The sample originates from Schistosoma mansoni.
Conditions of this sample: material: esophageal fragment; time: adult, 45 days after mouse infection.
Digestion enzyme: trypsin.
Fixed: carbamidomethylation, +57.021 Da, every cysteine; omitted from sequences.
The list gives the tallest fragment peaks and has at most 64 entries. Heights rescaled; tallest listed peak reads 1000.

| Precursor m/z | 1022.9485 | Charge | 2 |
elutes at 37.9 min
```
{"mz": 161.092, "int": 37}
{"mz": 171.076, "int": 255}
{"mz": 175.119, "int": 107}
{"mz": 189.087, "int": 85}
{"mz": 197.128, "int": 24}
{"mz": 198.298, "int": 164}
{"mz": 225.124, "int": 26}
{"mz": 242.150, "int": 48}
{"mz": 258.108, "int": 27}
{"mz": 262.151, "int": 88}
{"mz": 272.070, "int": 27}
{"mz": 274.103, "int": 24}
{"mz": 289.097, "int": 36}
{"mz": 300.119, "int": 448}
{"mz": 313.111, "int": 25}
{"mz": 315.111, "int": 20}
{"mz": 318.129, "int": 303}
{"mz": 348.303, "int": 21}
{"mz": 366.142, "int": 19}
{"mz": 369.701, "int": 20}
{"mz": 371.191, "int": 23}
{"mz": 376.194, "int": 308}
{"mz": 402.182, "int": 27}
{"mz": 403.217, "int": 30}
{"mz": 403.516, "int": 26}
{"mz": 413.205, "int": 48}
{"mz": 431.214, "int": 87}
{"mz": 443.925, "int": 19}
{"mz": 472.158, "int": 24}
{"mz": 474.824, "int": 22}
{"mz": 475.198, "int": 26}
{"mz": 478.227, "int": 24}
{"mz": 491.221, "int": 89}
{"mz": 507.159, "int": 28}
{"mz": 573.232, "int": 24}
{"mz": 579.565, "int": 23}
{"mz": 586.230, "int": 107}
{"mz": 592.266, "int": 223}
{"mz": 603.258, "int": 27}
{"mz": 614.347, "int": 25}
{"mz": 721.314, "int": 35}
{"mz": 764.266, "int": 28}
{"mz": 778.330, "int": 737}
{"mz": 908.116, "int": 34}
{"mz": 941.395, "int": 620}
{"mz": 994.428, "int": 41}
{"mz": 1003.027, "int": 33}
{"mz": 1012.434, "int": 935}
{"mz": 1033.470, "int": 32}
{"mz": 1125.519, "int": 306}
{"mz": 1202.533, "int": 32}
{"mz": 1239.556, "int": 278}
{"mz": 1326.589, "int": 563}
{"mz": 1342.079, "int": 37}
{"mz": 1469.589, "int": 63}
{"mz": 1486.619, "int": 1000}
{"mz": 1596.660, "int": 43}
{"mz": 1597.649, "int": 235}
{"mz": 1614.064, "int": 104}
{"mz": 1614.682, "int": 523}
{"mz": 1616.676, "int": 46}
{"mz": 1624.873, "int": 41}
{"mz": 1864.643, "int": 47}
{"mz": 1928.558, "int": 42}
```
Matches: {"STEIQCSNLAYGETDNSR": 0.99}
Mods: only the fixed ones | Elemental formula: C81H129N25O35S | Calculated mass: 2043.8804 Da | Backbone bonds with an ion: 16 of 17 | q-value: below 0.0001 | Precursor neutral mass: 2043.882 Da
What each peak is: 175.119 is y1, 262.151 is y2, 376.194 is y3, 491.221 is y4, 592.266 is y5, 721.314 is y6, 778.330 is y7, 941.395 is y8, 1012.434 is y9, 1125.519 is y10, 1239.556 is y11, 1326.589 is y12, 1486.619 is y13, 1614.682 is y14, 189.087 is b2, 318.129 is b3, 431.214 is b4, 1033.470 is b9, 994.428 is y9-18, 1469.589 is y13-17, 1596.660 is y14-18, 1597.649 is y14-17, 171.076 is b2-18, 300.119 is b3-18, 413.205 is b4-18, 161.092 is a2, 403.217 is a4, 242.150 is internal IQ, 289.097 is internal QC, 371.191 is internal EIQ, 402.182 is internal IQC, 475.198 is internal CSNL